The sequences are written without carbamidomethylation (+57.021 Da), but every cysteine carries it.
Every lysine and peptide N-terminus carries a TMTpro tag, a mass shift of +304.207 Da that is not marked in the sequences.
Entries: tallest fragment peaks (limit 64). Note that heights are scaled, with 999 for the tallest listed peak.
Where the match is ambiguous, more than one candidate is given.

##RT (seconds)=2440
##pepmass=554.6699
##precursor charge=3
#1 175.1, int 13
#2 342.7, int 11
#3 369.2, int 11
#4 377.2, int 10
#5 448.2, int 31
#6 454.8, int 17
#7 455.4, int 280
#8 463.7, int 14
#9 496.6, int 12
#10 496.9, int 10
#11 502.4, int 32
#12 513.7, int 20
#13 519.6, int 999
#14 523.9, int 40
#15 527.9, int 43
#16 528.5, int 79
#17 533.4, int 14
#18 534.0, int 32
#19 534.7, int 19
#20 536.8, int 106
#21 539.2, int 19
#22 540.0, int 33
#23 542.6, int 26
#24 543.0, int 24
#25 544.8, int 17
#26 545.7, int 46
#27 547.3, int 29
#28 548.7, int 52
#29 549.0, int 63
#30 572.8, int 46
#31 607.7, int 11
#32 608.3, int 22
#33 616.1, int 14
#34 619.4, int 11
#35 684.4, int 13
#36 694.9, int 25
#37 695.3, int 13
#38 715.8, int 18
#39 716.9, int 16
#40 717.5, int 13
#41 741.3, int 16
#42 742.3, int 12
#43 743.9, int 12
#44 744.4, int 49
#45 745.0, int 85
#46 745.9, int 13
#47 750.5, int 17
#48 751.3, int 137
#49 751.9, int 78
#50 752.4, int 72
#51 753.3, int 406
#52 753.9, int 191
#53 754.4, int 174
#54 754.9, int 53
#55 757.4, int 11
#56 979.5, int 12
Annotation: y(7) 753.3, b(3)^2+ +KGD 455.4, b(4)^2+ +H 523.9, b(8)^2+ 694.9, b(9)^2+ +V 744.4
Shortlist:
  KGDHITGAVR (0.95)
Modifications: only the fixed ones; Chemical formula: C60[13C]14H126N18[15N]4O20; Mass error: +0.5 ppm; Explained intensity: 22%; Backbone bonds with an ion: 4 of 9; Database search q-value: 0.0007; Protein match: Transcription termination factor Rho (rho, A0A291QGB5); Organism: Streptomyces formicae; Measured neutral mass: 1660.988 Da; Order taken from the database: K1-D3, I5-A8

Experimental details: Sample: Streptomyces formicae. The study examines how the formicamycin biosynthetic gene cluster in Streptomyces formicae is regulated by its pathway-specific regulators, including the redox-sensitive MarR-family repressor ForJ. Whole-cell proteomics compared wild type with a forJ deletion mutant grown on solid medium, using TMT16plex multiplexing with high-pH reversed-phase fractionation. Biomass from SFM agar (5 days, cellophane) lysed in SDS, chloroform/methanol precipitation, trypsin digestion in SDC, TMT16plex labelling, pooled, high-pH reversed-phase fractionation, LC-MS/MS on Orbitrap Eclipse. The sample: material: whole-cell biomass; medium: SFM agar; time: 5 days growth. Digest: trypsin. Instrument: Orbitrap Eclipse; fragmentation: CID. Expect fragment mass errors of up to 0.5 m/z.